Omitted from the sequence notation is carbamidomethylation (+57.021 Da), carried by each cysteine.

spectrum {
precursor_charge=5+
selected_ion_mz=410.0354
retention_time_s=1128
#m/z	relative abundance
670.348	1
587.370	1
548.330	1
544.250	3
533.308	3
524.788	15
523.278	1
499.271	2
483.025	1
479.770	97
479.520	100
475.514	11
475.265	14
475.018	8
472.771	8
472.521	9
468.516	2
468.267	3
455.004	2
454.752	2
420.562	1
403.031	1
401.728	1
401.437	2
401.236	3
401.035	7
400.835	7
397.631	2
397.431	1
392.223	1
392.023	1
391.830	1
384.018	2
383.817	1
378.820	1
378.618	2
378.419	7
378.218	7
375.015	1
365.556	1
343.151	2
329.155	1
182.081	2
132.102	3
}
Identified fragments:
132.10: y1
587.37: y5
420.56: b11^3
Matches: {"KKRSDADKSDKTVKDLVL": "60%"}

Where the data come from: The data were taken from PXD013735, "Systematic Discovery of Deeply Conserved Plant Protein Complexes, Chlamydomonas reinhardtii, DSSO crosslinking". Sample: Chlamydomonas reinhardtii. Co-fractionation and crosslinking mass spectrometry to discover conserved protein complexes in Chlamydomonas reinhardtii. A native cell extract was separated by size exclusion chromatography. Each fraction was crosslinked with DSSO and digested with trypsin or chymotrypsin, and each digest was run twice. Recorded for this sample: run type: fraction series; strain: UTEX 90; material: whole-cell native extract; treatment: DSSO crosslinking (0.5 mM, 1 hour); extract: size exclusion chromatography fraction of native extract; fraction: SEC fraction 19. Digestion was done with chymotrypsin. The mass spectrometer used was Orbitrap Fusion Lumos, with CID as the fragmentation method.